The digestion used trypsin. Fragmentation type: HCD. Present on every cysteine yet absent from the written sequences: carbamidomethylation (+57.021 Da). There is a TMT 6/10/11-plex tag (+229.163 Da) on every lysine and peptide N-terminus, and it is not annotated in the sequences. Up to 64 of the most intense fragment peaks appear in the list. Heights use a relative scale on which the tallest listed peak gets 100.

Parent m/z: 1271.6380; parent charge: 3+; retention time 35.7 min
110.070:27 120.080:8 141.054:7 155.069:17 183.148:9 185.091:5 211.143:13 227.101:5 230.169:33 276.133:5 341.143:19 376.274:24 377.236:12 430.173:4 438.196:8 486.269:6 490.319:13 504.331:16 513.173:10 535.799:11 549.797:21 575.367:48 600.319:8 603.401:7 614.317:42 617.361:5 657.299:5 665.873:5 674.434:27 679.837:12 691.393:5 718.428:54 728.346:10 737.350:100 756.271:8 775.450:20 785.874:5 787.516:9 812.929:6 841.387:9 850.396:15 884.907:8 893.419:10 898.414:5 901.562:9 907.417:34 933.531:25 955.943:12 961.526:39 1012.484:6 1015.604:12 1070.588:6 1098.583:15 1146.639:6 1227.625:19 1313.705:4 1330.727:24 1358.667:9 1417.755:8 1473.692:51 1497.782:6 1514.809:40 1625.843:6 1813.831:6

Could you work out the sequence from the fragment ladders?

The precursor at m/z 1271.6380, charge 3+, has a neutral mass of 3811.892 Da.

Here is the y series, read from the C-terminus and starting from water plus a proton (19.018):
y1 376.274: +357.256 = K(+229.16)
y2 504.331: +128.057 = Q
y3 575.367: +71.036 = A
y4 674.434: +99.067 = V
y5 787.516: +113.082 = L/I
y6 901.562: +114.046 = N
y7 1015.604: +114.042 = N
y8 1146.639: +131.035 = M
y10 1330.727: +184.088 = a gap that could be P + S
y11 1417.755: +87.028 = S
y12 1514.809: +97.054 = P
What remains between the final y ion and the whole peptide (MH+)? 2298.09 = an open gap

b series (read from the N-terminus; start 1.007, a proton):
b1 377.236: +376.229 = F with the terminal +229.16
b2 490.319: +113.083 = L/I
b3 603.401: +113.082 = L/I
b4 718.428: +115.027 = D
b5 775.450: +57.022 = G
b6 961.526: +186.076 = W
b7 1098.583: +137.057 = H
b8 1227.625: +129.042 = E
b9 1358.667: +131.042 = M
b10 1473.692: +115.025 = D
b ion 1813.831: +340.139 = an open gap

Given the precursor mass, the b ion at 1813.831 and the y ion at 1514.809 break bonds that are 485.27 apart: an open gap

So far the sequence reads FLLDGWHEMD{340.139}{485.27}PS{184.088}MNNLVAQK, with masses in place of the unread parts. Each L may be isoleucine.

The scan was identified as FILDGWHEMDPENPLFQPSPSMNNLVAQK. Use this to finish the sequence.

- PEN: calculated 340.138, observed 340.139
- PLFQ: calculated 485.264, observed 485.27
- PS: calculated 184.085, observed 184.088
Peptide mass: 3811.911 Da (calculated).

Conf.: firm, 99%
Fragment assignments: 110.070 -> Imm-H, 120.080 -> Imm-F, 183.148 -> int PL-CO, 185.091 -> int PS, 211.143 -> int PL, 227.101 -> int PE, 230.169 -> intact tag, 276.133 -> int FQ, 341.143 -> int PEN, 376.274 -> y1+, 377.236 -> b1+, 430.173 -> int PSMN, 438.196 -> int PENP, 486.269 -> int PLFQ, 490.319 -> b2+, 504.331 -> y2+, 513.173 -> int HEMD, 549.797 -> b7++, 575.367 -> y3+, 603.401 -> b3+, 614.317 -> b8++, 657.299 -> int PSMNNL, 665.873 -> y10++, 674.434 -> y4+, 679.837 -> b9++, 718.428 -> b4+, 728.346 -> b10-H2O++, 737.350 -> b10++, 775.450 -> b5+, 785.874 -> b11++, 787.516 -> y5+, 812.929 -> y13-H2O++, 841.387 -> b12-H2O++, 850.396 -> b12++, 898.414 -> b13-H2O++, 901.562 -> y6+, 907.417 -> b13++, 933.531 -> a6+, 955.943 -> b14++, 961.526 -> b6+, 1012.484 -> b15++, 1015.604 -> y7+, 1070.588 -> a7+, 1098.583 -> b7+, 1146.639 -> y8+, 1227.625 -> b8+, 1313.705 -> y10-NH3+, 1330.727 -> y10+, 1358.667 -> b9+, 1417.755 -> y11+, 1473.692 -> b10+, 1497.782 -> y12-NH3+, 1514.809 -> y12+, 1625.843 -> y13-NH3+, 1813.831 -> b13+